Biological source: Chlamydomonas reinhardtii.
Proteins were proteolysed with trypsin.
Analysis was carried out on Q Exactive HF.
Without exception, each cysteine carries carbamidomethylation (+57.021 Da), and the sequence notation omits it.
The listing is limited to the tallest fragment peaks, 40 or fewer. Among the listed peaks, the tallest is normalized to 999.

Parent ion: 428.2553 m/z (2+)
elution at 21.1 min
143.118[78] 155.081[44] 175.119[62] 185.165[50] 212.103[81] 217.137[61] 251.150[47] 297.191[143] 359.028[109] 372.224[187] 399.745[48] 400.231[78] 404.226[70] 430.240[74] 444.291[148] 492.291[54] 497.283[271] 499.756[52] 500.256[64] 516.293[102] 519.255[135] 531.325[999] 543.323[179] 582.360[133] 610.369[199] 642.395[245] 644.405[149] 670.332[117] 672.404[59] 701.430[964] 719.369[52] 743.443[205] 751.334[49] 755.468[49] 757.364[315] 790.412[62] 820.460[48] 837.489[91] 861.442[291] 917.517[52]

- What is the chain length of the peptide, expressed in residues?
  Its length is 9 residues.

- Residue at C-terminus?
  Arginine, written R.

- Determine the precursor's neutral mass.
  854.496 Da, from (m/z − 1.00728) × 2.

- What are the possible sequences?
  GPGISGVLR, probability 0.99

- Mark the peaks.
    531.33 y5
  701.43 y7
  644.41 y6
  444.29 y4
  212.10 b3
  175.12 y1
  399.75 y8 2+
  155.08 b2

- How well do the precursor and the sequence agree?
  The theoretical m/z is 428.2560, which gives an error of -1.6 ppm.

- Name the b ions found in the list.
  b2 and b3.

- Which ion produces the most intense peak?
  You are looking at y5 at m/z 531.325, which corresponds to the last 5 residues (SGVLR), charge 1+.

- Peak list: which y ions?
  y1, y4, y5, y6, y7 and y8.